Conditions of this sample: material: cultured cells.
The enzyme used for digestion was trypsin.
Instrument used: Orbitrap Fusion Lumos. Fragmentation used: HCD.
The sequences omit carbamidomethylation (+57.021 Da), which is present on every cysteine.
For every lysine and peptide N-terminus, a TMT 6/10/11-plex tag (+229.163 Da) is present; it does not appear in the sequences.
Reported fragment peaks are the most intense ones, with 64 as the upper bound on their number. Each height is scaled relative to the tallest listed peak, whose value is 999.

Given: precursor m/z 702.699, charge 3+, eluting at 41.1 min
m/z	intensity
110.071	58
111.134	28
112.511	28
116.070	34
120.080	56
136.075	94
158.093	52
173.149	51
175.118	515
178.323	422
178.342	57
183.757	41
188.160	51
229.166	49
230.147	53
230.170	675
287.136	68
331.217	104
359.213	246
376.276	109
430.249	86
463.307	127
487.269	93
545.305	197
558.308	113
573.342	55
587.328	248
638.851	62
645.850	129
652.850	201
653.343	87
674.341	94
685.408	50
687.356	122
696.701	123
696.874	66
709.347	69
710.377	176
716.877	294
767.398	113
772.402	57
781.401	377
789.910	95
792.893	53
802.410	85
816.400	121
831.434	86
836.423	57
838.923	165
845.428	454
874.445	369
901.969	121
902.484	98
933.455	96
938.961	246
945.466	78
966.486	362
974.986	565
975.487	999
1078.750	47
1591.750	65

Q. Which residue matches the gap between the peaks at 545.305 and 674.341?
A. The gap is 129.036, which matches glutamate (E), residue mass 129.043.

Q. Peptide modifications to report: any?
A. None to report.

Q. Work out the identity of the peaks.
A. 175.118 -> y1 +R | 545.305 -> y4 +QLE | 674.341 -> y5 +E | 802.410 -> y6 +Q | 933.455 -> y7 +M | 645.850 -> y8^2+ +K | 710.377 -> y9^2+ +E | 838.923 -> y12^2+ +GAE | 874.445 -> y13^2+ +A | 359.213 -> b1 +E | 430.249 -> b2 +A | 487.269 -> b3 +G | 558.308 -> b4 +A | 687.356 -> b5 +E | 816.400 -> b6 +E | 587.328 -> b7^2+ +K | 652.850 -> b8^2+ +M | 716.877 -> b9^2+ +Q | 781.401 -> b10^2+ +E | 845.428 -> b11^2+ +Q | 901.969 -> b12^2+ +L | 966.486 -> b13^2+ +E | 158.093 -> y1-17 | 287.136 -> y2-17 | 772.402 -> b10-18^2+ | 836.423 -> b11-18^2+ | 331.217 -> a1 | 696.701 -> precursor-18^3+ | 230.170 -> tag ion

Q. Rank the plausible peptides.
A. {"EAGAEEKMQEQLER": "high, 99%"}

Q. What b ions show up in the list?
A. b1, b2, b3, b4, b5, b6, b7, b8, b9, b10, b11, b12 and b13.